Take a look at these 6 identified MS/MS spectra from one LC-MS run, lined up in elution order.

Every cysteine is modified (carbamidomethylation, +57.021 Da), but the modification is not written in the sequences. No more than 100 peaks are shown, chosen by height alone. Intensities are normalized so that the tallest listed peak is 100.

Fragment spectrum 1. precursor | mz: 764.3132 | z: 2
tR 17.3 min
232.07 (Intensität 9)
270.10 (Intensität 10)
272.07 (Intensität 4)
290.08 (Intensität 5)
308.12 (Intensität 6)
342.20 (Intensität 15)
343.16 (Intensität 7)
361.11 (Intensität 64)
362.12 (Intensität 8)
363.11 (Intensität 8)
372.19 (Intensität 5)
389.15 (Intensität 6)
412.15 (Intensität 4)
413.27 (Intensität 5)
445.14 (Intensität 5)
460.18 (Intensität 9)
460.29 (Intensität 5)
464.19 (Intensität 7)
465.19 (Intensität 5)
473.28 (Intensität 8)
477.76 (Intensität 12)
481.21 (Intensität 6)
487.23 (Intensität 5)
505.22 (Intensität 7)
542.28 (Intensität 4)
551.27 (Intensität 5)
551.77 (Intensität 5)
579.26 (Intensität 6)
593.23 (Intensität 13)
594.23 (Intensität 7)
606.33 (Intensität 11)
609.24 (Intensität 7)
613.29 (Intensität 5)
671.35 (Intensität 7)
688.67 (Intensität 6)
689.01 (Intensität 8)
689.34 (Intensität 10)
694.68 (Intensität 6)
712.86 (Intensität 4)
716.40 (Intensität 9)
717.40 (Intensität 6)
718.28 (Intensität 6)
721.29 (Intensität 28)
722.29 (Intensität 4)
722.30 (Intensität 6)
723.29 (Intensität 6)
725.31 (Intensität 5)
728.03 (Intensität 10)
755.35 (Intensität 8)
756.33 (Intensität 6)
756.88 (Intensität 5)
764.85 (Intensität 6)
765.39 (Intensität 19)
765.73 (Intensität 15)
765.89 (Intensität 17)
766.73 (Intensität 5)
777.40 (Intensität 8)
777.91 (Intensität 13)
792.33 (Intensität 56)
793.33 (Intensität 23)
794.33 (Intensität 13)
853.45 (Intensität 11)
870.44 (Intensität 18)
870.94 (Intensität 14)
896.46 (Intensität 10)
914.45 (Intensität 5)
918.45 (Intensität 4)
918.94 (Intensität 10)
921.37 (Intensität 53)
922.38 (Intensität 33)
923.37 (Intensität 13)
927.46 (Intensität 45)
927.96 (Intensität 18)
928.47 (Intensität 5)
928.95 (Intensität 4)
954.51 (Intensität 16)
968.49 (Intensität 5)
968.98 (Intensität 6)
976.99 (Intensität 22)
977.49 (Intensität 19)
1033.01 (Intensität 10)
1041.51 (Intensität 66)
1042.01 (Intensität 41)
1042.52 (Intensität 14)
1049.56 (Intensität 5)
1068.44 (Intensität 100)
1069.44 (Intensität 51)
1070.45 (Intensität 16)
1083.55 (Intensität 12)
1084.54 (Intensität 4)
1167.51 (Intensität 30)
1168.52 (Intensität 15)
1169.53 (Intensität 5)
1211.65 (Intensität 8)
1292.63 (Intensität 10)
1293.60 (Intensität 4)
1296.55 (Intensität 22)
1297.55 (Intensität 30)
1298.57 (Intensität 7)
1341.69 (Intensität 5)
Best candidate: ACEVFEAQECER, probability 0.99
Fragment matches: 232.07 (b2) | 361.11 (b3) | 362.12 (b3 isotope) | 389.15 (int(CEV)) | 460.18 (b4) | 464.19 (y3) | 593.23 (y4) | 594.23 (y4 isotope) | 718.28 (b6-H2O) | 721.29 (y5) | 722.30 (y5 isotope) | 792.33 (y6) | 793.33 (y6 isotope) | 794.33 (y6 2nd isotope) | 921.37 (y7) | 922.38 (y7 isotope) | 1068.44 (y8) | 1069.44 (y8 isotope) | 1070.45 (y8 2nd isotope) | 1167.51 (y9) | 1168.52 (y9 isotope) | 1169.53 (y9 2nd isotope) | 1296.55 (y10) | 1297.55 (y10 isotope)

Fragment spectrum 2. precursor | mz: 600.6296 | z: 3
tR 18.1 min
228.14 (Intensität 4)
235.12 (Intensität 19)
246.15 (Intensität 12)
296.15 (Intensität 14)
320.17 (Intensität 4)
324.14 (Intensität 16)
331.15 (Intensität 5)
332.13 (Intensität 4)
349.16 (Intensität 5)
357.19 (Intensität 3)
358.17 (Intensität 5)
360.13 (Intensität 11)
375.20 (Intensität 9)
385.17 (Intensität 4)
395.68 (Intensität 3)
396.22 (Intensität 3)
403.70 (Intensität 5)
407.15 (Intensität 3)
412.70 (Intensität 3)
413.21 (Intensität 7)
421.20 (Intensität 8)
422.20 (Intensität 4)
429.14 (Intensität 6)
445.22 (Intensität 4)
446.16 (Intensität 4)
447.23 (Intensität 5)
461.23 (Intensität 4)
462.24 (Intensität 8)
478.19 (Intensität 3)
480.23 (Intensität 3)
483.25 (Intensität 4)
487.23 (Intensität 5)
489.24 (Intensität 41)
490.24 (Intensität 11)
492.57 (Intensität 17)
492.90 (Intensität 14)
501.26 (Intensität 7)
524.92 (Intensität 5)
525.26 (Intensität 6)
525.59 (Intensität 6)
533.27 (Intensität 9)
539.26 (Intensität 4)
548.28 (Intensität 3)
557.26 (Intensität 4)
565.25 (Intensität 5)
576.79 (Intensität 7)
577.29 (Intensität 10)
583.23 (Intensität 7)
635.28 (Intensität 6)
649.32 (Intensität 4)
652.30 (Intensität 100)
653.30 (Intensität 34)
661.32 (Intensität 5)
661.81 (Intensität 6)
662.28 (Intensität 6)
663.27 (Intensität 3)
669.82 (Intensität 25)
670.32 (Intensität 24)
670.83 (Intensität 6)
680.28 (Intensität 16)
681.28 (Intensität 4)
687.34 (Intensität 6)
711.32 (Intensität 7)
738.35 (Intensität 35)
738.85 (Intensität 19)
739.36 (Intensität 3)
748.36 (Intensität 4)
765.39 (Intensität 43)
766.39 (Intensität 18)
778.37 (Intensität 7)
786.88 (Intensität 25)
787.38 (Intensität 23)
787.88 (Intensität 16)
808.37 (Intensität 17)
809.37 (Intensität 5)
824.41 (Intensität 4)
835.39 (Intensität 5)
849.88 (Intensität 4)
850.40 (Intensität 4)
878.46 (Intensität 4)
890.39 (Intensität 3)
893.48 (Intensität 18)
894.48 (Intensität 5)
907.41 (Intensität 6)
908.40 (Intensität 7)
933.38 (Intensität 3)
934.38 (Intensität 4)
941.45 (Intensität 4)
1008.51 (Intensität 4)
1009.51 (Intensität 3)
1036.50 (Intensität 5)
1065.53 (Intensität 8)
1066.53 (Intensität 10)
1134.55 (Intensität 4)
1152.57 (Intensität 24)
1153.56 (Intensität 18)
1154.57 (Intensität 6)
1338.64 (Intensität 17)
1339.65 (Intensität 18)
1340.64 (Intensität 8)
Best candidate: LNPHWSGDKLYNEAR, probability 0.99
Fragment matches: 228.14 (b2) | 235.12 (int(PH)) | 246.15 (y2) | 296.15 (int(HW-CO)) | 324.14 (int(HW)) | 349.16 (int(NPH)) | 357.19 (y3-H2O) | 358.17 (y3-NH3) | 375.20 (y3) | 407.15 (int(YNE)) | 421.20 (int(PHW)) | 422.20 (int(PHW) isotope) | 445.22 (b4-NH3) | 446.16 (int(WSGD)) | 462.24 (b4) | 478.19 (int(YNEA)) | 489.24 (y4) | 490.24 (y4 isotope) | 492.57 (y12+++) | 492.90 (y12+++ isotope) | 524.92 (y13+++) | 525.26 (y13+++ isotope) | 525.59 (y13+++ 2nd isotope) | 533.27 (y9++) | 565.25 (int(PHWSG)) | 576.79 (y10++) | 635.28 (y5-NH3) | 652.30 (y5) | 653.30 (y5 isotope) | 661.32 (y11-NH3++) | 669.82 (y11++) | 670.32 (y11++ isotope) | 670.83 (y11++ 2nd isotope) | 680.28 (int(PHWSGD)) | 681.28 (int(PHWSGD) isotope) | 738.35 (y12++) | 738.85 (y12++ isotope) | 739.36 (y12++ 2nd isotope) | 748.36 (y6-NH3) | 765.39 (y6) | 766.39 (y6 isotope) | 778.37 (y13-NH3++) | 786.88 (y13++) | 787.38 (y13++ isotope) | 787.88 (y13++ 2nd isotope) | 835.39 (y14-NH3++) | 890.39 (b8-NH3) | 893.48 (y7) | 894.48 (y7 isotope) | 907.41 (b8) | 1008.51 (y8) | 1009.51 (y8 isotope) | 1065.53 (y9) | 1066.53 (y9 isotope) | 1134.55 (y10-H2O) | 1152.57 (y10) | 1153.56 (y10 isotope) | 1154.57 (y10 2nd isotope) | 1338.64 (y11) | 1339.65 (y11 isotope) | 1340.64 (y11 2nd isotope)

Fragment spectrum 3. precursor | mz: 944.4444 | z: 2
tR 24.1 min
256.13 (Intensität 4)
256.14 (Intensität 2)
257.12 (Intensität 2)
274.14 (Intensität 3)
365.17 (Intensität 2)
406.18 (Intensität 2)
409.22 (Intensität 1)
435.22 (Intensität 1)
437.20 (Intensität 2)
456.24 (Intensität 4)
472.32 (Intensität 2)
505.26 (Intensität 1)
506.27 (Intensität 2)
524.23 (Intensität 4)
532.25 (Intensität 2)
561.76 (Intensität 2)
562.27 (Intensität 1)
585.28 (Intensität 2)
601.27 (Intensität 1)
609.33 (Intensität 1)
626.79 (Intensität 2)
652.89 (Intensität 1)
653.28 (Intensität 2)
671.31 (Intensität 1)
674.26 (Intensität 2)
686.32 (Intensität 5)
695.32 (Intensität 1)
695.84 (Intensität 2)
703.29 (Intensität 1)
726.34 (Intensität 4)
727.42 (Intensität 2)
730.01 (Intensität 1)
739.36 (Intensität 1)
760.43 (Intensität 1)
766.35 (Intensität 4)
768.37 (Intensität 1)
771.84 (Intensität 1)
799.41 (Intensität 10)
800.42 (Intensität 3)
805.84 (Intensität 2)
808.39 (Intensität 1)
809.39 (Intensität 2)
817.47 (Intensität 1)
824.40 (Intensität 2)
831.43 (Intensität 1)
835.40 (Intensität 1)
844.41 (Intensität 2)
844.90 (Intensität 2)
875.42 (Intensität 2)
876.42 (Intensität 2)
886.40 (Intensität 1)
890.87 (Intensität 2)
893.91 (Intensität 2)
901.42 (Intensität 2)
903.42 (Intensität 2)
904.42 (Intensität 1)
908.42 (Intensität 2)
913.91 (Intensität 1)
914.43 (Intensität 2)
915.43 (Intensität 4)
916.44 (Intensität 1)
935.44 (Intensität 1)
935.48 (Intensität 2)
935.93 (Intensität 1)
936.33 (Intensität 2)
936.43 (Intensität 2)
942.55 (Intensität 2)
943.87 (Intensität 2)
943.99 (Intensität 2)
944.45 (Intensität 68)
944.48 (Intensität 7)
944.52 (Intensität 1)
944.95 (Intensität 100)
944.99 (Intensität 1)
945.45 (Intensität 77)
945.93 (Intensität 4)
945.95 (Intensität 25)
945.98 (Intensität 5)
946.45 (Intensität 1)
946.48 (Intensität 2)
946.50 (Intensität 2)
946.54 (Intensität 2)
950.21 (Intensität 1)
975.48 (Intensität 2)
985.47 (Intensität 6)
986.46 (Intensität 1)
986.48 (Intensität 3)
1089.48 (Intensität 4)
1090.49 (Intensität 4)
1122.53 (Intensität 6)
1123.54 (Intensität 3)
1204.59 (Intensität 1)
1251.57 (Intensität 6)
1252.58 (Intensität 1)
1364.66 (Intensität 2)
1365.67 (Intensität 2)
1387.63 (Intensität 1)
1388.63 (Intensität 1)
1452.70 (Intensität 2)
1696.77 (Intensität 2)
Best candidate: TTAYSLEHADLGAGYYR, probability 0.99
Fragment matches: 256.13 (b3-H2O) | 274.14 (b3) | 435.22 (int(AYSL)) | 437.20 (b4) | 524.23 (b5) | 561.76 (y10++) | 562.27 (y10++ isotope) | 686.32 (y6) | 726.34 (y13++) | 766.35 (b7) | 799.41 (y7) | 875.42 (a8) | 876.42 (a8 isotope) | 893.91 (y16++) | 903.42 (b8) | 914.43 (y8) | 935.44 (precursor-H2O++) | 935.93 (precursor-H2O++ isotope) | 936.43 (precursor-H2O++ 2nd isotope) | 944.45 (precursor++) | 944.95 (precursor++ isotope) | 945.45 (precursor++ 2nd isotope) | 945.95 (precursor++ 3rd isotope) | 985.47 (y9) | 986.48 (y9 isotope) | 1089.48 (b10) | 1090.49 (b10 isotope) | 1122.53 (y10) | 1123.54 (y10 isotope) | 1251.57 (y11) | 1252.58 (y11 isotope) | 1364.66 (y12) | 1365.67 (y12 isotope) | 1387.63 (b14) | 1388.63 (b14 isotope)

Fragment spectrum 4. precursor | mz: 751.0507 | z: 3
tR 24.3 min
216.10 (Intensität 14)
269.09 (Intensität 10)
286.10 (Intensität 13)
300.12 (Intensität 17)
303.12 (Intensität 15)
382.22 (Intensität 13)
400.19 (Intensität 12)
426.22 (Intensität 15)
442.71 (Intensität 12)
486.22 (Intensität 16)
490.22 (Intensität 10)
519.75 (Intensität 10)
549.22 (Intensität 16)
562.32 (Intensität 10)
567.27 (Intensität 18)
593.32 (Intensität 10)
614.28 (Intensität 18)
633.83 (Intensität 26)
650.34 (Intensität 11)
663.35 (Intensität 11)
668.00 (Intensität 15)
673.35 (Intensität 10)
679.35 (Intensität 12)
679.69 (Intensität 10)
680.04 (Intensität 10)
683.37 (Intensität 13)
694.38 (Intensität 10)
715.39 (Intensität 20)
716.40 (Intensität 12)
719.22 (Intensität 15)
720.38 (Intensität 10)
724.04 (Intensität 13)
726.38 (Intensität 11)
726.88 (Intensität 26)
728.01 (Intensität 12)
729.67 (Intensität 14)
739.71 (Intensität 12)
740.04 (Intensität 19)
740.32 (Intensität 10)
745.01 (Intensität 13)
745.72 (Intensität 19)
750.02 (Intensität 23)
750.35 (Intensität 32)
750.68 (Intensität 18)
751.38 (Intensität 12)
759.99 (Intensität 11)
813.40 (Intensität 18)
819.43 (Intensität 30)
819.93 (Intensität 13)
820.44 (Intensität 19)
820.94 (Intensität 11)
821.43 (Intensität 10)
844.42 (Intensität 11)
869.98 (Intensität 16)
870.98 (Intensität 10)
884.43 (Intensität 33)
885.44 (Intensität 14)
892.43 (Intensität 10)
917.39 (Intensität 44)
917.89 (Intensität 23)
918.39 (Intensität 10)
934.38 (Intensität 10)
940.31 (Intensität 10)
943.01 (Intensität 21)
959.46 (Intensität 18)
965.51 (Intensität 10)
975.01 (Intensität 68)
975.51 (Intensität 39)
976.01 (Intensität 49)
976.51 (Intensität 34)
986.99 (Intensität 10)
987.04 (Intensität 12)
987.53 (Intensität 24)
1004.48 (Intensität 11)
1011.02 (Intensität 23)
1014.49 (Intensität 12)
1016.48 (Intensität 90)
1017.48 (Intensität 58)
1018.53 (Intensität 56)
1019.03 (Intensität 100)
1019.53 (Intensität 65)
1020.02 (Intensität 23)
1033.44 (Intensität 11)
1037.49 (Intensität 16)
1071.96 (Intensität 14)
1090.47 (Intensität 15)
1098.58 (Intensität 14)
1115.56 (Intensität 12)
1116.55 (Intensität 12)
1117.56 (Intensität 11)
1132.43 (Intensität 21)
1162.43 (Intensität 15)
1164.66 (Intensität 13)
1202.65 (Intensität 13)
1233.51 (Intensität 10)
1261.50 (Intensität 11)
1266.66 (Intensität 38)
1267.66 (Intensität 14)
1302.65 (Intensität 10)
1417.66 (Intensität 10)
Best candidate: SQSPDVSVGKPATIATNLYM[+15.9949]R, probability 0.99
Fragment matches: 216.10 (b2) | 286.10 (b3-NH3) | 300.12 (int(SPD)) | 400.19 (b4) | 442.71 (y7++) | 614.28 (b6) | 633.83 (y11++) | 679.35 (y19+++) | 679.69 (y19+++ isotope) | 726.38 (y13++) | 813.40 (y6) | 819.43 (y15++) | 819.93 (y15++ isotope) | 820.44 (y7-CH4SO) | 884.43 (y7) | 885.44 (y7 isotope) | 943.01 (y18-CH4SO++) | 965.51 (b19++) | 975.01 (y18++) | 975.51 (y18++ isotope) | 976.01 (y18++ 2nd isotope) | 976.51 (y18++ 3rd isotope) | 1018.53 (y19++) | 1019.03 (y19++ isotope) | 1019.53 (y19++ 2nd isotope) | 1020.02 (y19++ 3rd isotope) | 1098.58 (y9) | 1266.66 (y11) | 1267.66 (y11 isotope)

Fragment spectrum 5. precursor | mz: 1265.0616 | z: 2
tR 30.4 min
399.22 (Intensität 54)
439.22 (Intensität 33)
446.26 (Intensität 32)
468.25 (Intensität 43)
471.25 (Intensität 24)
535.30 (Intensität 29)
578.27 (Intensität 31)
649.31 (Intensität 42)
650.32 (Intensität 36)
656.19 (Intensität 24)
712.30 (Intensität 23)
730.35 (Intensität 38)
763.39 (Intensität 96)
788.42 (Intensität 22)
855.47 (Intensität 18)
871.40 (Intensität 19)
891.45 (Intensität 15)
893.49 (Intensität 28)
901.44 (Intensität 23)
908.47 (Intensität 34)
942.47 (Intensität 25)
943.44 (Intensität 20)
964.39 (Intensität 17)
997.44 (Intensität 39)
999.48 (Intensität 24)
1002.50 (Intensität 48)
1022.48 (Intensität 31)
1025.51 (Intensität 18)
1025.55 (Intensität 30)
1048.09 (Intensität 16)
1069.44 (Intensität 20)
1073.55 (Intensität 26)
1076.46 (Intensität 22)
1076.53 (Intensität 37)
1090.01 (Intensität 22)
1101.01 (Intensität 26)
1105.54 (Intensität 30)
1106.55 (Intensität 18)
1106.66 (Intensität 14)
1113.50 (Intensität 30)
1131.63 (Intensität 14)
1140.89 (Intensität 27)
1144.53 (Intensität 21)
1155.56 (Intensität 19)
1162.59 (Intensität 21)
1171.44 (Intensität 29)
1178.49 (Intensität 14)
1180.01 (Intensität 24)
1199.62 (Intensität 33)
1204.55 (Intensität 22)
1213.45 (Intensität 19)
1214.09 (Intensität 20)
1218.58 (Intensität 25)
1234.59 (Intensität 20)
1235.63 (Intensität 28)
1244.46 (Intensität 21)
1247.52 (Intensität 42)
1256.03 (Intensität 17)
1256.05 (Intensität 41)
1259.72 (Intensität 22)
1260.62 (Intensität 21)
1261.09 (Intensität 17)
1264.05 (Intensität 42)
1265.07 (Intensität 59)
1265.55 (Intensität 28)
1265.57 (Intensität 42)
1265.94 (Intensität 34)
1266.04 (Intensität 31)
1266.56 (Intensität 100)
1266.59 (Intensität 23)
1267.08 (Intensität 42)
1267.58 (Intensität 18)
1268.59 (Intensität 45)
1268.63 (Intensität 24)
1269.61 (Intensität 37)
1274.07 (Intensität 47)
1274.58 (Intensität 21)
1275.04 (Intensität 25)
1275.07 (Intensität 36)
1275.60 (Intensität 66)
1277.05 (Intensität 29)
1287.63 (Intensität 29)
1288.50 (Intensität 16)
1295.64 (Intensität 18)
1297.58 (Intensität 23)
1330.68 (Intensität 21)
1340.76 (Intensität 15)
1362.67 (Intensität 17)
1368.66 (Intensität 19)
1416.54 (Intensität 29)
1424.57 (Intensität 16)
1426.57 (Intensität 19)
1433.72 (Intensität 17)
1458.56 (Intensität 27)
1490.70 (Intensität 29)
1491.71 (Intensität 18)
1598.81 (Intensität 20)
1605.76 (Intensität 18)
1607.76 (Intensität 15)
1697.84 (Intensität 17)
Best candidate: AVYSIDIEDVQEQCSCCLPSR, probability 0.90
Fragment matches: 891.45 (b8) | 1105.54 (b10) | 1106.55 (b10 isotope) | 1180.01 (y19++) | 1256.05 (precursor-H2O++) | 1424.57 (y11) | 1490.70 (b13) | 1491.71 (b13 isotope)

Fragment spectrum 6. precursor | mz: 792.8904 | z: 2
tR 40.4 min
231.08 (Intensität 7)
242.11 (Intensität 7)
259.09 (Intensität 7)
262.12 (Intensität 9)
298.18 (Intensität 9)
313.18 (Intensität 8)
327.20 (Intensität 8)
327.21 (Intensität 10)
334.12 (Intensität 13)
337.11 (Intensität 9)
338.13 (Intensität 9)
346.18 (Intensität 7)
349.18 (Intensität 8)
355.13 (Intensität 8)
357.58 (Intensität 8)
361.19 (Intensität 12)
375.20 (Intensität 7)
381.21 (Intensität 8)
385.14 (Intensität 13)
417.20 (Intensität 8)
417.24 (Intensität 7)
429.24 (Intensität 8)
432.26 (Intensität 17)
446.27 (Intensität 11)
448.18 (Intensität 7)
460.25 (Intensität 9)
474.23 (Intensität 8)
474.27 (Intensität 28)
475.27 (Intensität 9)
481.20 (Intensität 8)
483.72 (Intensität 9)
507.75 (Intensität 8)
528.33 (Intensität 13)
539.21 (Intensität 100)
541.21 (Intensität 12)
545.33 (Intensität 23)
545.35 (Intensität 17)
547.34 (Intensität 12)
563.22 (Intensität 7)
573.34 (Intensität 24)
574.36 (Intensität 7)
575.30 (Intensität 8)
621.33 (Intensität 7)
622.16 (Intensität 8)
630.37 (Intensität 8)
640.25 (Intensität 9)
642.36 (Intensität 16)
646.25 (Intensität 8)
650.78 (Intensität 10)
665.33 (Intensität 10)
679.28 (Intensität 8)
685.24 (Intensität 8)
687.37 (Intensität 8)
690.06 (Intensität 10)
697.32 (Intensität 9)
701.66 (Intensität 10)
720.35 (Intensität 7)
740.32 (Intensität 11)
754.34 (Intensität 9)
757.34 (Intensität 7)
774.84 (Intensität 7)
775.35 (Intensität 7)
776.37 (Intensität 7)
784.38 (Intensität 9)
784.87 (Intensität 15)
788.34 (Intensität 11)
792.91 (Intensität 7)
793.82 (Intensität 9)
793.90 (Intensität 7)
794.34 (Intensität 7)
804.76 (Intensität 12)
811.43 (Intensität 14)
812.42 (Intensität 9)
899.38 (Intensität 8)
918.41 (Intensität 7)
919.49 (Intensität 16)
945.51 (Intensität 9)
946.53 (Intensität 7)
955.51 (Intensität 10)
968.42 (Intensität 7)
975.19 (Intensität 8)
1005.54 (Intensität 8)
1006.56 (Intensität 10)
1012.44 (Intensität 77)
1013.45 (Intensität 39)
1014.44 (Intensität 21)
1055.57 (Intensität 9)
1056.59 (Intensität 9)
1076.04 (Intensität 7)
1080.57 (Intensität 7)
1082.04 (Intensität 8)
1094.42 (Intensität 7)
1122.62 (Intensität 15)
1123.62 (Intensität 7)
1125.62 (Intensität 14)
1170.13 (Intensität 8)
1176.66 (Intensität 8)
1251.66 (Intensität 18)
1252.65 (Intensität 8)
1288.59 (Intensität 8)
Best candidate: WM[+15.9949]EPTIPVFSFSK, probability 0.90
Fragment matches: 334.12 (b2) | 349.18 (y6-NH3++) | 381.21 (y3) | 784.38 (precursor-NH3++) | 811.43 (y7) | 1122.62 (y10) | 1123.62 (y10 isotope) | 1251.66 (y11)

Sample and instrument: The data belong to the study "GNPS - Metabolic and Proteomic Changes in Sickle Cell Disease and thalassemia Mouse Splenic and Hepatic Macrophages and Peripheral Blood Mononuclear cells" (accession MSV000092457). Taxonomy: Mus musculus. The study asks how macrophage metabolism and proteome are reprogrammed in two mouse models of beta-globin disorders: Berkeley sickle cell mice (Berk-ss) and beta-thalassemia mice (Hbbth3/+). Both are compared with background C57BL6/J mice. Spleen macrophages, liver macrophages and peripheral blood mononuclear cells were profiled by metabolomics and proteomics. Recorded for this sample: material: spleen macrophages; health: beta-thalassemia; genotype: Hbbth3/+ (heterozygous beta1/beta2 globin deletion). The sample was digested using trypsin. Instrument | timsTOF Pro 2.